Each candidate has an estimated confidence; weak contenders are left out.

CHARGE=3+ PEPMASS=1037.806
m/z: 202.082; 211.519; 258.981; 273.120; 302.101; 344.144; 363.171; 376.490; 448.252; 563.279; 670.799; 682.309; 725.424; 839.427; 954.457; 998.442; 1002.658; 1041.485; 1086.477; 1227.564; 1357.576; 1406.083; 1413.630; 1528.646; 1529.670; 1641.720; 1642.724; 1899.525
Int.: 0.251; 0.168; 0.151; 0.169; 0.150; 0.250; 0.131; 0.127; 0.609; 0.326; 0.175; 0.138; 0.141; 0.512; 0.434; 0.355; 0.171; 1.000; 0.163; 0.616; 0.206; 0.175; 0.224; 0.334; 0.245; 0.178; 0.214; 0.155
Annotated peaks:
448.252 → y4
563.279 → y5 +D
839.427 → y7 +YL
954.457 → y8 +D
1041.485 → y9 +S
1227.564 → y10 +W
1413.630 → y12 +DA
1528.646 → y13 +D
202.082 → b2 +NS
273.120 → b3 +A
1357.576 → b13
302.101 → internal DDA
344.144 → internal LDD
Possible peptides:
  NSASPENLEETNALLDDAWSDYLDSVSR - fairly confident
Chemical formula: C131H199N35O53
Protein: Protease IV (sppA, Q8KBY8)
Residues: 196-223
Observed mass: 3110.396 Da
Order not shown by the fragments: N1-S2, S4-A13, D17-A18, Y22-L23, S25-R28

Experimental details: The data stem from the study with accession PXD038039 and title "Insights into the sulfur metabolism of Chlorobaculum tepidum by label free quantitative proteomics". Derived from Chlorobaculum tepidum TLS. Recorded for this sample: material: whole cell lysate; time: 40 hours post incubation. Protein cleavage by trypsin. The technique used to fragment the peptides was HCD.